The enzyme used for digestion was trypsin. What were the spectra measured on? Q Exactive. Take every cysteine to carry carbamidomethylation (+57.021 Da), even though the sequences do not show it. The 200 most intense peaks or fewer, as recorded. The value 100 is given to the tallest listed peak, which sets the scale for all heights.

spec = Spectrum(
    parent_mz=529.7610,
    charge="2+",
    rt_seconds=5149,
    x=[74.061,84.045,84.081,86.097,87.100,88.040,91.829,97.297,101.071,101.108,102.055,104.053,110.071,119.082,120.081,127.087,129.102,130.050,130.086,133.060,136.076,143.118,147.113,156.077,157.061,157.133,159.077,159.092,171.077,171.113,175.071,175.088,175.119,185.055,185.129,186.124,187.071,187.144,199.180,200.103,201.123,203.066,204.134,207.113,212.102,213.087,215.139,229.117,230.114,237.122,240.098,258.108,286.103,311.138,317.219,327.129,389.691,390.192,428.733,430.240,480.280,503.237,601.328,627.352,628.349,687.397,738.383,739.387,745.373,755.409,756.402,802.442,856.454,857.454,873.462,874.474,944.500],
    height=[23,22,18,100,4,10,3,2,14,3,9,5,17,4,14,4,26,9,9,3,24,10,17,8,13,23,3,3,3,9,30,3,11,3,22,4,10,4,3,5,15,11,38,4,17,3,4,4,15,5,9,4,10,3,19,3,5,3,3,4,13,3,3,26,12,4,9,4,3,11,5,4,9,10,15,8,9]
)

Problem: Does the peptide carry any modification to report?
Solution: None to report.

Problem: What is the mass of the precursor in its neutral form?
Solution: 1057.507 Da [(m/z − 1.00728) × 2].

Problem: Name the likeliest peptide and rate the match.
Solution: DSTQFYLGK
Chance of being right: 99%
Other candidates: nothing close

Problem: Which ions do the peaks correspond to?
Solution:
- 86.097: immonium L/I
- 204.134: y2
- 175.071: a2
- 129.102: y1-H2O
- 627.352: y5
- 136.076: immonium Y
- 74.061: immonium T
- 84.045: immonium Q-NH3
- 317.219: y3
- 84.081: immonium K-NH3
- 212.102: internal TQ-H2O
- 147.113: y1
- 230.114: internal TQ
- 101.071: immonium Q
- 120.081: immonium F
- 480.280: y4
- 628.349: y5 iso1
- 203.066: b2
- 755.409: y6
- 286.103: b3-H2O
- 88.040: a1
- 143.118: internal LG-CO
- 738.383: y6-NH3
- 171.113: internal LG
- 130.086: y1-NH3
- 856.454: y7
- 739.387: y6-NH3 iso1
- 87.100: immonium L/I iso1
- 186.124: y2-H2O
- 101.108: immonium K
- 428.733: y7++
- 185.055: b2-H2O
- 311.138: internal FY